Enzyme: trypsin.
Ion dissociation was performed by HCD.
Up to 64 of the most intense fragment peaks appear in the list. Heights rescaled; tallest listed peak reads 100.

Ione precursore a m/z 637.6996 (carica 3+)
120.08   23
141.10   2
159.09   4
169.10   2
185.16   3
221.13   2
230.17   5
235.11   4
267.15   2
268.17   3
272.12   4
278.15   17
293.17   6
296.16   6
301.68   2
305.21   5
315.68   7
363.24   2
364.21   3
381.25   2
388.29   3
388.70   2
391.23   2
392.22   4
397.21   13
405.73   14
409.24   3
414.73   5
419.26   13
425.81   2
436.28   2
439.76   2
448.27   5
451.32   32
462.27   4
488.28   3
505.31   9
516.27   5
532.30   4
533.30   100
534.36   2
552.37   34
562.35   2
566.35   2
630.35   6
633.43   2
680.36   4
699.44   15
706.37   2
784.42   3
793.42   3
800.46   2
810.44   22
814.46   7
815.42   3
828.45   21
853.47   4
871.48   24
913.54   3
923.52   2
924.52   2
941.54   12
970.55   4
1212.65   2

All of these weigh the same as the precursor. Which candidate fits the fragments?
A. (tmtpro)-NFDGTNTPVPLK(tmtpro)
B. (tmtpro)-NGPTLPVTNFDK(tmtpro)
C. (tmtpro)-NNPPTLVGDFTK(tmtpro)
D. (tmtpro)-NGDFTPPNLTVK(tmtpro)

C; (tmtpro)-NNPPTLVGDFTK(tmtpro). Count the b and y ions that match: 2 for A, 3 for B, 12 for C and 2 for D.

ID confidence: very strong, 99%
Annotation:
m/z 120.08: immonium F
m/z 272.12: int(VGD)
m/z 278.15: int(PPT-H2O)
m/z 296.16: int(PPT)
m/z 305.21: tag ion
m/z 409.24: int(PPTL)
m/z 419.26: b1
m/z 451.32: y1
m/z 505.31: a2
m/z 516.27: b2-NH3
m/z 533.30: b2
m/z 534.36: y2-H2O
m/z 552.37: y2
m/z 630.35: b3
m/z 699.44: y3
m/z 800.46: a5
m/z 810.44: b5-H2O
m/z 814.46: y4
m/z 828.45: b5
m/z 853.47: y5-H2O
m/z 871.48: y5
m/z 913.54: a6
m/z 923.52: b6-H2O
m/z 924.52: b6-NH3
m/z 941.54: b6
m/z 970.55: y6
m/z 1212.65: b9